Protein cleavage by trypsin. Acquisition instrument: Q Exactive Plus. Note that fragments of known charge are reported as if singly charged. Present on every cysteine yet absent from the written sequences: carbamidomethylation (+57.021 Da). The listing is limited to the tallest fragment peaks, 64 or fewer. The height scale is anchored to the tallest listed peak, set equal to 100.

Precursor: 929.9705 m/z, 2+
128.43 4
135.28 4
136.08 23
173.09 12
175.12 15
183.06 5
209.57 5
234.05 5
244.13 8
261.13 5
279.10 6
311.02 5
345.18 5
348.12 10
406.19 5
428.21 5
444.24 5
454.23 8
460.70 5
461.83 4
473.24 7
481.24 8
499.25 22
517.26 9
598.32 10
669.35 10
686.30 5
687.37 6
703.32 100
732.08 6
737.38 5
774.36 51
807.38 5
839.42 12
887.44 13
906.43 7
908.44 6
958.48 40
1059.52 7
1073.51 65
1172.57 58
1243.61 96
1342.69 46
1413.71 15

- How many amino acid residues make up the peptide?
  19 amino acid residues.

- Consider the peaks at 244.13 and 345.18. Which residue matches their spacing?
  The difference is 101.05, which corresponds to threonine (T), residue mass 101.05.

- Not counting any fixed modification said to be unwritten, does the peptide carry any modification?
  No modification to report.

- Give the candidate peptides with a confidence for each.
  TAATTAVAVDALAPAEACR
Match confidence: 0.99
Also possible: none close

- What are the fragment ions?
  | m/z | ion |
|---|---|
| 173.09 | b2 |
| 175.12 | y1 |
| 244.13 | b3 |
| 345.18 | b4 |
| 406.19 | y3 |
| 428.21 | b5-H2O |
| 499.25 | b6-H2O |
| 517.26 | b6 |
| 598.32 | b7-H2O |
| 669.35 | b8-H2O |
| 686.30 | y6-NH3 |
| 687.37 | b8 |
| 703.32 | y6 |
| 774.36 | y7 |
| 887.44 | y8 |
| 958.48 | y9 |
| 1073.51 | y10 |
| 1172.57 | y11 |
| 1243.61 | y12 |
| 1342.69 | y13 |
| 1413.71 | y14 |

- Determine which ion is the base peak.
  For m/z 703.32, the assignment is y6: the last 6 residues (PAEACR), charge 1+.

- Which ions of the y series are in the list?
  y1, y3, y6, y7, y8, y9, y10, y11, y12, y13 and y14.

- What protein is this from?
  NAD(P)H-dependent anabolic L-arginine dehydrogenase DauB (dauB, Q9HXE4), residues 113 to 131.

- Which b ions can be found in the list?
  b2, b3, b4, b6 and b8.